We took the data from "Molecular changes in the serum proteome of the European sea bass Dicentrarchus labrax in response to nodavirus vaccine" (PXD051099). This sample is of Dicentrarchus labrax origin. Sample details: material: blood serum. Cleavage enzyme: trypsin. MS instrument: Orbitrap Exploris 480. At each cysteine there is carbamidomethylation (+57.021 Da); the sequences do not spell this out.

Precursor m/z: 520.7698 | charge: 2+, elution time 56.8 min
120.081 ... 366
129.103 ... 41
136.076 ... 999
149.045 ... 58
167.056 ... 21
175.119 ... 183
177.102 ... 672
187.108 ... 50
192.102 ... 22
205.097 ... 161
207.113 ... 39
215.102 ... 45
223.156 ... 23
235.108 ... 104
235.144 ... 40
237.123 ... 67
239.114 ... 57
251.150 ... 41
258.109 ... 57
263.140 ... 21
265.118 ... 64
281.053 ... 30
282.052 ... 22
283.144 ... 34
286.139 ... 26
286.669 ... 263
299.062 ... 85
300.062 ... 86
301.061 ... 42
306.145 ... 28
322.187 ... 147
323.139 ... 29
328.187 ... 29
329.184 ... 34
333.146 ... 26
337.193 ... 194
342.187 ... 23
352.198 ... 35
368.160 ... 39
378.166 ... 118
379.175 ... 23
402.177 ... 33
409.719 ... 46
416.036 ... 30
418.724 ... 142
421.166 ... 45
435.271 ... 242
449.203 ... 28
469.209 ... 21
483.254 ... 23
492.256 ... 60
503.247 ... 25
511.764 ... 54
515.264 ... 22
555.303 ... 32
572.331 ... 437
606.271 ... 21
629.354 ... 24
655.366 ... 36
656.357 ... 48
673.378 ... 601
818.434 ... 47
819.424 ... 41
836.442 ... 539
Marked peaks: y_1 175.119 | y_2 322.187 | y_3 435.271 | y_4 572.331 | y_4^2+ 286.669 | y_5 673.378 | y_5^2+ 337.193 | y_6 836.442 | y_6^2+ 418.724 | y_7^2+ 492.256 | b_2 205.097 | b_3 368.160 | b_4 469.209 | b_5 606.271 | y_4-NH3 555.303 | y_5-H2O 655.366 | y_5-NH3 656.357 | y_5-H2O^2+ 328.187 | y_6-H2O 818.434 | y_6-H2O^2+ 409.719 | y_7-H2O^2+ 483.254 | a_2 177.102 | parent-H2O^2+ 511.764 | int HL-CO 223.156 | int YT-CO 237.123 | int TH 239.114 | int HL 251.150 | int YT 265.118 | int THL 352.198 | int YTH 402.177 | int YTHL 515.264 | Imm-F 120.081 | Imm-Y 136.076
Best hit: GFYTHLFR (prob. 99%)
Mods: none
Elemental formula: C51H69N13O11
Calculated mass: 1039.5240 Da
Error: +1.1 ppm
Matched intensity: 82%
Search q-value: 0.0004
Organism: Dicentrarchus labrax
Neutral mass: 1039.525 Da
Termini: one end was not made by the enzyme
Stretches of unproven order: none